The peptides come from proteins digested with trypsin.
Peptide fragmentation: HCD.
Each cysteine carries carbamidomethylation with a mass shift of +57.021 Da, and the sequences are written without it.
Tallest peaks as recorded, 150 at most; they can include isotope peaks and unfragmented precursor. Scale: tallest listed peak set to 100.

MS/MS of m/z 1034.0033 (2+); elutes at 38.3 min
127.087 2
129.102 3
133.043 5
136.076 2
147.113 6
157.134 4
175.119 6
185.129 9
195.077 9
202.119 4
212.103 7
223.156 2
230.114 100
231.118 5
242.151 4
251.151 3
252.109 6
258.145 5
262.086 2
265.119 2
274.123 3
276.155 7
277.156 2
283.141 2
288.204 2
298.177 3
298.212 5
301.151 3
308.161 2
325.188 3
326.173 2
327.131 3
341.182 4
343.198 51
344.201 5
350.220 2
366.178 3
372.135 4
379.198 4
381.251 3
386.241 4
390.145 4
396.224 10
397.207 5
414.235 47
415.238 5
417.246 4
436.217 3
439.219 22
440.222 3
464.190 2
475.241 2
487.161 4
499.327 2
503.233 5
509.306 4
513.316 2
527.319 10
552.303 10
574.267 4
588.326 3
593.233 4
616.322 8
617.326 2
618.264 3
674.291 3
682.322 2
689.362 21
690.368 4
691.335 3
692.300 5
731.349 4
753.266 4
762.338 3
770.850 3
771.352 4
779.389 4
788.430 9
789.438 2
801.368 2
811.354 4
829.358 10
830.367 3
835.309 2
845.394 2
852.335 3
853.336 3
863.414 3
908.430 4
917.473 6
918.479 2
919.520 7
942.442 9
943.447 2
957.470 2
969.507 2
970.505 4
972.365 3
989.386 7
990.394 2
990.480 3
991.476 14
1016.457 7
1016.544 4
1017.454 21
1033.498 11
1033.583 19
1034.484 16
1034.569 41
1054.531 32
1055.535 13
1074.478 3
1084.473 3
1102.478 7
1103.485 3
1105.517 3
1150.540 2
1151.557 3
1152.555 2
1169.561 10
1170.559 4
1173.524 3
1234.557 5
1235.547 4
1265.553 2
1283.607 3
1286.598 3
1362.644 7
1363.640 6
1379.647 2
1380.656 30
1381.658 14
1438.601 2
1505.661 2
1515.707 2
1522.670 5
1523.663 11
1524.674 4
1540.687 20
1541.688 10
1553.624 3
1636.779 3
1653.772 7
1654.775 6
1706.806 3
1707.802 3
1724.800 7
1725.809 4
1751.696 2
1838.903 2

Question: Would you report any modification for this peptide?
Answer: Yes. To be listed: deamidation on N9.

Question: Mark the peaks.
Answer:
ion	m/z
y1-18	129.10
Imm-C(cam)	133.04
Imm-Y	136.08
y1	147.11
internal-IA-28	157.13
internal-IA	185.13
a2	202.12
b2-18	212.10
internal-HI-28	223.16
b2	230.11
b2 iso1	231.12
internal-QI	242.15
internal-HI	251.15
y2-18	258.15
internal-IC	274.12
y2	276.16
internal-IY	277.16
internal-IAI	298.21
b3-18	325.19
b3-17	326.17
internal-PNN[Deamidated]	327.13
b3	343.20
b3 iso1	344.20
internal-VHI	350.22
internal-HEV	366.18
internal-CPN	372.14
a4	386.24
b4-18	396.22
b4-17	397.21
b4	414.24
b4 iso1	415.24
y3	439.22
y3 iso1	440.22
internal-PNN[Deamidated]H	464.19
internal-CPNN[Deamidated]	487.16
a5	499.33
internal-HEVH	503.23
b5-18	509.31
b5	527.32
y4	552.30
internal-PNN[Deamidated]HE	593.23
y11-17^2	682.32
y5	689.36
y5 iso1	690.37
internal-PNN[Deamidated]HEV	692.30
y12-17^2	762.34
y12^2	770.85
y12^2 iso1	771.35
y6	788.43
y6 iso1	789.44
y7	917.47
y7 iso1	918.48
y8	1054.53
y8 iso1	1055.54
b10	1150.54
y9-18	1151.56
y9-18 iso1	1152.56
y9	1169.56
y9 iso1	1170.56
y10	1283.61
y11-18	1362.64
y11-18 iso1	1363.64
y11	1380.66
y11 iso1	1381.66
b13	1515.71
y12-18	1522.67
y12-17	1523.66
y12-17 iso1	1524.67
y12	1540.69
y12 iso1	1541.69
y13	1653.77
y13 iso1	1654.78
y14-18	1706.81
y14-18 iso1	1707.80
y14	1724.80
y14 iso1	1725.81

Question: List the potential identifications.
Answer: TQIAICPNN[Deamidated]HEVHIYEK
Assignment confidence: very likely, 90%
Alternative assignments: TQIAICPN[Deamidated]NHEVHIYEK, long shot, 5%

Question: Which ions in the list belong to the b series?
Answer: b2, b3, b4, b5, b10 and b13.

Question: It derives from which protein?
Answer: Actin-related protein 2/3 complex subunit 1B (ARPC1B, O15143), residues 21 to 37.